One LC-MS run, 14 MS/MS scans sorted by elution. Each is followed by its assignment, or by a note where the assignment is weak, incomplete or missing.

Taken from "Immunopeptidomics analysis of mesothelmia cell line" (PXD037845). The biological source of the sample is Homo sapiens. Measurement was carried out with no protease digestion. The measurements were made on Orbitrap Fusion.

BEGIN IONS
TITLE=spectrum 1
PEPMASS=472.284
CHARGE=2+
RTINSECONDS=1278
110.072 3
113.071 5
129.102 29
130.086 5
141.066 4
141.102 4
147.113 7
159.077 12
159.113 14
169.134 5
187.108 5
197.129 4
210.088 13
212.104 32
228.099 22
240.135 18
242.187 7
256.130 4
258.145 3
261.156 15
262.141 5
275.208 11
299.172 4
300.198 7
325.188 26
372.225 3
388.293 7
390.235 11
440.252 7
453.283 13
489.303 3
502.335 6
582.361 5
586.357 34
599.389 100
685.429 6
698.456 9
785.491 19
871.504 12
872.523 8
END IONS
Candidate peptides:
  ASSVPNLKK, 99%
Fragment ions:
129.102,y1-H2O
130.086,y1-NH3
141.066,b2-H2O
147.113,y1
159.077,b2
159.113,SV-CO internal
169.134,VP-CO internal
187.108,SV internal
197.129,VP internal
212.104,PN internal
228.099,b3-H2O
242.187,LK internal
275.208,y2
300.198,y5++
325.188,PNL internal
388.293,y3
453.283,PNLK internal
502.335,y4
582.361,y5-NH3
599.389,y5
698.456,y6
785.491,y7
872.523,y8

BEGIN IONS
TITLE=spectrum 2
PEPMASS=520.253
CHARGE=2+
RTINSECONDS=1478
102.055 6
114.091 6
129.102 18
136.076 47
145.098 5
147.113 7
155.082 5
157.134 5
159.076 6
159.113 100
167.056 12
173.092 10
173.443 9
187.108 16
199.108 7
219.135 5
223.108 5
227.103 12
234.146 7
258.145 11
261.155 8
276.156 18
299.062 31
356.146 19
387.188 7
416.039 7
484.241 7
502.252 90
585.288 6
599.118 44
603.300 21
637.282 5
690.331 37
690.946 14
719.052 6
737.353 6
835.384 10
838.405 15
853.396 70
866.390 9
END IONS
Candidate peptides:
  SVYSTPEEK, 99%
Fragment ions:
102.055,immonium E
129.102,y1-H2O
136.076,immonium Y
147.113,y1
159.113,a2
187.108,b2
199.108,TP internal
227.103,PE internal
258.145,y2-H2O
276.156,y2
356.146,PEE internal
387.188,y3-H2O
484.241,y4-H2O
502.252,y4
585.288,y5-H2O
603.300,y5
690.331,y6
835.384,y7-H2O
853.396,y7

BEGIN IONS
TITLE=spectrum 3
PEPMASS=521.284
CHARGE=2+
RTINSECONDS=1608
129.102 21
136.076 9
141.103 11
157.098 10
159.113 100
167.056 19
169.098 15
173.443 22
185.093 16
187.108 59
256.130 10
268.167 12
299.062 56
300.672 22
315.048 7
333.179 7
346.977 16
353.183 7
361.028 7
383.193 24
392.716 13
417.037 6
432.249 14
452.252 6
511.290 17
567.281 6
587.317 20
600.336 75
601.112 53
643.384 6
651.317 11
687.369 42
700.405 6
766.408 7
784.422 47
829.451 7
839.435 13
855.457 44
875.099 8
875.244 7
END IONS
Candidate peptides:
  SVAPSPAVDKA, 99%
Fragment ions:
157.098,PS-CO internal
159.113,a2
169.098,b2-H2O
185.093,PS internal
187.108,b2
256.130,APS internal
268.167,VAP internal
300.672,y6++
333.179,y3
353.183,APSP internal
383.193,PAVD internal
392.716,y8++
432.249,y4
452.252,PSPAV internal
511.290,PAVDK internal
567.281,PSPAVD internal
600.336,y6
687.369,y7
766.408,y8-H2O
784.422,y8
855.457,y9

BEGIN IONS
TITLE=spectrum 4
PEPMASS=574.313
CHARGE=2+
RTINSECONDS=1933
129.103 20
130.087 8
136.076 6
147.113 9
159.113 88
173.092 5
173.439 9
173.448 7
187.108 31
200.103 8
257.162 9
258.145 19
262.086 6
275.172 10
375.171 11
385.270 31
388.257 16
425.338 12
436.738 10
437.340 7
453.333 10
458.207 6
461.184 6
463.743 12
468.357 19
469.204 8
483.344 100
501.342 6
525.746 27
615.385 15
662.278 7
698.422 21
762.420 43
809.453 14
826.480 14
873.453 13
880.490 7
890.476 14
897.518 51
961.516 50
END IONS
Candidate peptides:
  SVAQM[+15.9949]NLLQK, 99%
Fragment ions:
129.103,y1-H2O
130.087,y1-NH3
147.113,y1
159.113,a2
187.108,b2
200.103,AQ internal
257.162,y2-H2O
258.145,b3
262.086,M[+15.9949]N internal
275.172,y2
375.171,M[+15.9949]NL internal
388.257,y3
461.184,AQM[+15.9949]N internal
501.342,y4
615.385,y5
698.422,y6-CH4SO
762.420,y6
809.453,b8-CH4SO
826.480,y7-CH4SO
873.453,b8
890.476,y7
897.518,y8-CH4SO
961.516,y8

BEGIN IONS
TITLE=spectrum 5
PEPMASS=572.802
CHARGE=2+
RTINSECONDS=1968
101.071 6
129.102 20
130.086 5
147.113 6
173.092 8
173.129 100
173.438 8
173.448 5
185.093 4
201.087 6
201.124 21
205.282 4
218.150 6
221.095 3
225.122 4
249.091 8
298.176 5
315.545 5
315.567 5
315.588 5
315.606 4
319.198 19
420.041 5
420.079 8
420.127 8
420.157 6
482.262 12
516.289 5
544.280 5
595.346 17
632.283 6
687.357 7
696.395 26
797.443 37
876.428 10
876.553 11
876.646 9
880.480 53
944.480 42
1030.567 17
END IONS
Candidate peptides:
  TVM[+15.9949]TTLYTAK, 99%
Fragment ions:
129.102,y1-H2O
130.086,y1-NH3
147.113,y1
173.092,TA internal
173.129,a2
201.124,b2
218.150,y2
221.095,M[+15.9949]T-CO internal
249.091,M[+15.9949]T internal
298.176,y5++
319.198,y3
482.262,y4
595.346,y5
696.395,y6
797.443,y7
880.480,y8-CH4SO
944.480,y8

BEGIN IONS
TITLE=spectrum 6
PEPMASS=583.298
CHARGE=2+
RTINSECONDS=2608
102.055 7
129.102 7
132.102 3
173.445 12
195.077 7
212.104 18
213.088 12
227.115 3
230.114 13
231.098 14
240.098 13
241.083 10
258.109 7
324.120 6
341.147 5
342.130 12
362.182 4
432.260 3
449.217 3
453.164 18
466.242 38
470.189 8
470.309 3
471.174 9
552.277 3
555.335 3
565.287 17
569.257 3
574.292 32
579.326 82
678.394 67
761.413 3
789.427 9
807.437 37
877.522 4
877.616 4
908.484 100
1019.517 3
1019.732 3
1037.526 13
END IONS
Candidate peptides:
  QETEVISRGF, 99%
Fragment ions:
102.055,immonium E
213.088,ET-H2O internal
230.114,a2
231.098,ET internal
240.098,b2-H2O
241.083,b2-NH3
258.109,b2
341.147,b3-H2O
342.130,b3-NH3
362.182,y3-NH3
449.217,y4-NH3
466.242,y4
470.189,b4-H2O
471.174,b4-NH3
569.257,b5-H2O
574.292,p-H2O++
579.326,y5
678.394,y6
789.427,y7-H2O
807.437,y7
908.484,y8
1019.517,y9-H2O
1037.526,y9

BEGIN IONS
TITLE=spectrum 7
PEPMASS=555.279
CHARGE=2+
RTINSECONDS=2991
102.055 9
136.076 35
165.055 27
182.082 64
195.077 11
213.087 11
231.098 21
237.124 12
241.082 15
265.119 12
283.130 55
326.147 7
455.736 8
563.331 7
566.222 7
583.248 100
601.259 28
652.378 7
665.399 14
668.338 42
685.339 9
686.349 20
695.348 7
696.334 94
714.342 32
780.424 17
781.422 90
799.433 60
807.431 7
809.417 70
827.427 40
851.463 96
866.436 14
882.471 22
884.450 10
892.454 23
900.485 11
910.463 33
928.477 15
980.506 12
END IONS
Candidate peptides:
  EEADRLITY, 99%
Fragment ions:
102.055,a1
136.076,immonium Y
182.082,y1
231.098,a2
241.082,b2-H2O
265.119,y2-H2O
283.130,y2
455.736,b8-H2O++
583.248,b5-H2O
601.259,b5
665.399,y5
686.349,a6
696.334,b6-H2O
714.342,b6
780.424,y6
799.433,a7
809.417,b7-H2O
827.427,b7
851.463,y7
900.485,a8
910.463,b8-H2O
928.477,b8
980.506,y8

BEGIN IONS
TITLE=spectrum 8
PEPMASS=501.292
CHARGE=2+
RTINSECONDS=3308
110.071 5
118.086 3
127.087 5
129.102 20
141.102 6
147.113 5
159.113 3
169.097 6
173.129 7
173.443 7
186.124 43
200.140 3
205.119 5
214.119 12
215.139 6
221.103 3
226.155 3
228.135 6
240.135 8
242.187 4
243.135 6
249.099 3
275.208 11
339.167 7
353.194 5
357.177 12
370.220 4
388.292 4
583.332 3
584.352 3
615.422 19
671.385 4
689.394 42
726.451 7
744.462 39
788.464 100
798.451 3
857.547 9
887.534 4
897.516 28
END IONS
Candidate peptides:
  NVVNRLTSV, 90%
  NVVGTIRGSV, 10%
Fragment ions (first sequence):
118.086,y1
186.124,a2
205.119,y2
214.119,b2
215.139,LT internal
370.220,VNR internal
583.332,b5
671.385,y6-H2O
689.394,y6
788.464,y7
887.534,y8

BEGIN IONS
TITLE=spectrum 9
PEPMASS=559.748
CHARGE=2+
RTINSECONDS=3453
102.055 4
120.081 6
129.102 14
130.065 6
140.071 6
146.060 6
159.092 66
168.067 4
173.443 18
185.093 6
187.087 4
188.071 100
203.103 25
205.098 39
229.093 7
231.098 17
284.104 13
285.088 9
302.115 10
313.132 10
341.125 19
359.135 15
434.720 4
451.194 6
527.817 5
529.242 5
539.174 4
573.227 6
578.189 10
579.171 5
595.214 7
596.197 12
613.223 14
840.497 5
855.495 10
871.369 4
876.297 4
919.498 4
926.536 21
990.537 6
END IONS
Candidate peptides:
  TENNNGLGNW, 90%
Fragment ions:
102.055,immonium E
159.092,immonium W
187.087,y1-H2O
203.103,a2
205.098,y1
231.098,b2
302.115,y2-NH3
359.135,y3-NH3
529.242,y5-NH3
573.227,b5
613.223,b6-NH3
871.369,y8-NH3

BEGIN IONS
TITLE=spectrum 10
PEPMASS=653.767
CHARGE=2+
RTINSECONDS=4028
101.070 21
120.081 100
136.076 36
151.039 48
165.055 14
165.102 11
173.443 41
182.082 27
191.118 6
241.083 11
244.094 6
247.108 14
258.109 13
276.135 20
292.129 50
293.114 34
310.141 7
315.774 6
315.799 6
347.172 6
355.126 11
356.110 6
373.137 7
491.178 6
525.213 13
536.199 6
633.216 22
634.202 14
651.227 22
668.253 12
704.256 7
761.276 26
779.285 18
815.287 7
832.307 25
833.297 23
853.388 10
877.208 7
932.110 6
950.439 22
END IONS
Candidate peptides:
  QEDYDQAFQY, 99%
Fragment ions:
101.070,a1
120.081,immonium F
136.076,immonium Y
182.082,y1
241.083,b2-NH3
244.094,DQ internal
258.109,b2
276.135,FQ internal
292.129,y2-H2O
293.114,y2-NH3
310.141,y2
347.172,QAF internal
355.126,b3-H2O
356.110,b3-NH3
373.137,b3
536.199,b4
633.216,b5-H2O
634.202,b5-NH3
651.227,b5
761.276,b6-H2O
779.285,b6
832.307,b7-H2O
833.297,b7-NH3

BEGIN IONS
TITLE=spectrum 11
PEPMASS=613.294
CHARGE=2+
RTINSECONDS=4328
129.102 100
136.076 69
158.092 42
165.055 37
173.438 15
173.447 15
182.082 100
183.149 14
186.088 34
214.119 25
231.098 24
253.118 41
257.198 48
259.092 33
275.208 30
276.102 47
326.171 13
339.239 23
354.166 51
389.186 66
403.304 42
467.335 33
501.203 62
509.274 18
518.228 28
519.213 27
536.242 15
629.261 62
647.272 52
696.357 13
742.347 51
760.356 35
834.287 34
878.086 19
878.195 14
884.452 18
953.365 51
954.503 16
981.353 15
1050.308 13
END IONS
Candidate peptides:
  EEIM[+15.9949]QLVNAY, 99%
Fragment ions:
136.076,immonium Y
158.092,NA-CO internal
182.082,y1
186.088,NA internal
214.119,VN internal
231.098,a2
253.118,y2
259.092,b2
276.102,M[+15.9949]Q internal
354.166,b3-H2O
389.186,IM[+15.9949]Q internal
501.203,b4-H2O
518.228,EIM[+15.9949]Q internal
519.213,b4
629.261,b5-H2O
647.272,b5
696.357,b6-CH4SO
742.347,b6-H2O
760.356,b6

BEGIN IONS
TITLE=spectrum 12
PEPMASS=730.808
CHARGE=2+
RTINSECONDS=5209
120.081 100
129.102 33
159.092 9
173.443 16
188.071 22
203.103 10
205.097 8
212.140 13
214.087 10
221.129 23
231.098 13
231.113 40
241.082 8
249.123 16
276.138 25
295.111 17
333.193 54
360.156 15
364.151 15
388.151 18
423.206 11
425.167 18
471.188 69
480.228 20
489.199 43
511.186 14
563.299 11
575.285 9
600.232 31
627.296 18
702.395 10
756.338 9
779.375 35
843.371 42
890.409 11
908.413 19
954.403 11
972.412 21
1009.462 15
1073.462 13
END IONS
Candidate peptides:
  [-17.0265]-QEFTESEFM[+15.9949]KW, 99%
Fragment ions:
120.081,immonium F
159.092,immonium W
203.103,TE-CO internal
205.097,y1
221.129,FT-CO internal
231.098,TE internal
231.113,FT-H2O internal
241.082,b2
249.123,FT internal
276.138,M[+15.9949]K internal
295.111,FM[+15.9949] internal
333.193,y2
360.156,a3
364.151,SEF internal
388.151,b3
423.206,FM[+15.9949]K internal
471.188,b4-H2O
480.228,y3
489.199,b4
511.186,SEFM[+15.9949] internal
563.299,y4-CH4SO
600.232,b5-H2O
627.296,y4
756.338,y5
779.375,y6-CH4SO
843.371,y6
908.413,y7-CH4SO
954.403,y7-H2O
972.412,y7
1009.462,y8-CH4SO
1073.462,y8

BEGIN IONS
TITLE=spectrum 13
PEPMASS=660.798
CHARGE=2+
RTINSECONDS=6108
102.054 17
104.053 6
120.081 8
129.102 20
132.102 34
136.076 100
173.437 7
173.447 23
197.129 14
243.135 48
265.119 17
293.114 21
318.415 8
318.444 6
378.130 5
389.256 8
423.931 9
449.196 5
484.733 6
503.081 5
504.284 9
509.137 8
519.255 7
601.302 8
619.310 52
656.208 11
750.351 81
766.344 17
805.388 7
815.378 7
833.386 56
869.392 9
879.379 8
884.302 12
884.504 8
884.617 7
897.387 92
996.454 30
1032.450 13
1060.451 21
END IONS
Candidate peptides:
  KLFDDMM[+15.9949]YEL, 65%
  KLFDDM[+15.9949]MYEL, 35%
Fragment ions (first sequence):
102.054,immonium E
104.053,immonium M
120.081,immonium F
132.102,y1
136.076,immonium Y
243.135,y2-H2O
265.119,YE-CO internal
293.114,YE internal
378.130,FDD internal
389.256,b3
449.196,b7++
504.284,b4
509.137,DDMM[+15.9949] internal
601.302,b5-H2O
619.310,b5
750.351,b6
833.386,b7-CH4SO
869.392,a7
879.379,b7-H2O
897.387,b7
996.454,b8-CH4SO
1032.450,a8
1060.451,b8

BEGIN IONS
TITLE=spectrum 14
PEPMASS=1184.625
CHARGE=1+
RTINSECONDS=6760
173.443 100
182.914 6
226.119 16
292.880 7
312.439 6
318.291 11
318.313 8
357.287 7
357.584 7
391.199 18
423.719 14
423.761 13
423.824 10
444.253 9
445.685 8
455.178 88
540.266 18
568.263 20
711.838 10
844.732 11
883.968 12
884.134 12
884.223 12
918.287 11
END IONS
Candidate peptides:
  [-17.0265]-QEVDIILPQF, 90%
Fragment ions:
391.199,y3
455.178,b4
540.266,a5
568.263,b5